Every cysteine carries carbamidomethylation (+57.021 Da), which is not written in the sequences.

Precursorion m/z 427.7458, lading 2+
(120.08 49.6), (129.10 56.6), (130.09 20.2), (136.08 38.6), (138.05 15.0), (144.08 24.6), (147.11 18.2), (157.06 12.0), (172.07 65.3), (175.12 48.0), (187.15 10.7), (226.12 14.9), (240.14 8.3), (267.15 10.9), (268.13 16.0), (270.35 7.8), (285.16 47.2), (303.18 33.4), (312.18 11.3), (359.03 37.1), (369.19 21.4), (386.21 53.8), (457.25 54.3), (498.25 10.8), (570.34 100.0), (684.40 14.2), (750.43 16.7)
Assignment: NGLLAPNR, 0.95
Modified residues: none
Chemical formula: C36H63N13O11
Mass error: +0.1 ppm
Share of listed intensity explained: 54%
Backbone bonds with an ion: 5 of 7
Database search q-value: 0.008
Interpreted peaks:
175.12	y1
386.21	y3
457.25	y4
570.34	y5
172.07	b2
285.16	b3
369.19	y3-NH3
267.15	b3-H2O
268.13	b3-NH3
144.08	a2

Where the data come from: Peptides were produced with trypsin as the protease. Instrument for these spectra: Q Exactive HF.